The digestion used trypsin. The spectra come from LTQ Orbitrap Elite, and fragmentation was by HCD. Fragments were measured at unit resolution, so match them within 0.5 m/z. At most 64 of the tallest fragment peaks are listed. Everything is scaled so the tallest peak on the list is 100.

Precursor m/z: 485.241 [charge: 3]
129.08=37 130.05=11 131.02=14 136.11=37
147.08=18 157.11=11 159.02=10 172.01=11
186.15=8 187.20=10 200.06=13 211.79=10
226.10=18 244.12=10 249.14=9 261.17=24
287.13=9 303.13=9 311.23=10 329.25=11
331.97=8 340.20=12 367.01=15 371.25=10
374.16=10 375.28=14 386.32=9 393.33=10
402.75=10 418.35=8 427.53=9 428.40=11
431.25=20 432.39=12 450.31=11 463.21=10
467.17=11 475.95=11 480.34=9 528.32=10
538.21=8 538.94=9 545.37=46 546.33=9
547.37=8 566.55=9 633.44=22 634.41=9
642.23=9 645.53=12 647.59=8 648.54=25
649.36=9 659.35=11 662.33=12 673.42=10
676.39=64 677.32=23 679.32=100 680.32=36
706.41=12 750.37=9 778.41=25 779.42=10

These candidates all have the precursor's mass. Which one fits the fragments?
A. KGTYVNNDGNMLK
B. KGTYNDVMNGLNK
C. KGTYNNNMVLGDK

B: KGTYNDVMNGLNK.

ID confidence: firm, 99%
Ions assigned:
- y1-H2O, 129.08
- imm. Y, 136.11
- y1, 147.08
- b2, 186.15
- y2-NH3, 244.12
- y2, 261.17
- b3, 287.13
- b6++, 340.20
- y3, 374.16
- y4, 431.25
- b4, 450.31
- y5-NH3, 528.32
- y5, 545.37
- y6, 676.39
- y6 iso1, 677.32
- b6, 679.32
- b6 iso1, 680.32
- b7, 778.41
- b7 iso1, 779.42